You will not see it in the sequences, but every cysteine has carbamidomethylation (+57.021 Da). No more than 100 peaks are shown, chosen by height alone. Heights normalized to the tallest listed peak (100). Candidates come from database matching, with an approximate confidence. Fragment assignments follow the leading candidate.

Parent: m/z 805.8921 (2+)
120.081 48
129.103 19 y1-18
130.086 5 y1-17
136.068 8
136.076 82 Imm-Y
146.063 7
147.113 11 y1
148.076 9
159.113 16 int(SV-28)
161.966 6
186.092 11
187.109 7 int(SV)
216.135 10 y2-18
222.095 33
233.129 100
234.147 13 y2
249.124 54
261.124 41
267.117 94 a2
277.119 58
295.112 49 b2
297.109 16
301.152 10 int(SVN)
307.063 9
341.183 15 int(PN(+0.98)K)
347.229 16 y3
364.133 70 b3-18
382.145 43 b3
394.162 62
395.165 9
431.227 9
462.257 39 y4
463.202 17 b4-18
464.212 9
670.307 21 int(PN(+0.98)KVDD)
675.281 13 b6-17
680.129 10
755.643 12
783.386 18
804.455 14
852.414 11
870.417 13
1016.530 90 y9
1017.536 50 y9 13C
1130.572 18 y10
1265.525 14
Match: MYSVNPN(+0.98)KVDDLSK
Est. probability: 0.99
Other possibilities: n/a
Mods: deamidation on N7; Molecular formula: C69H111N17O25S; Share of listed intensity explained: 55%; Backbone bonds with an ion: 8 of 13; Protein match: Gastrokine-1 (GKN1, Q9NS71); Position in protein: 120-133; Neutral mass: 1609.770 Da; Residues the ladder does not order: M1-Y2, P6-D10

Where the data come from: The material is from Homo sapiens. Fragmentation method: HCD.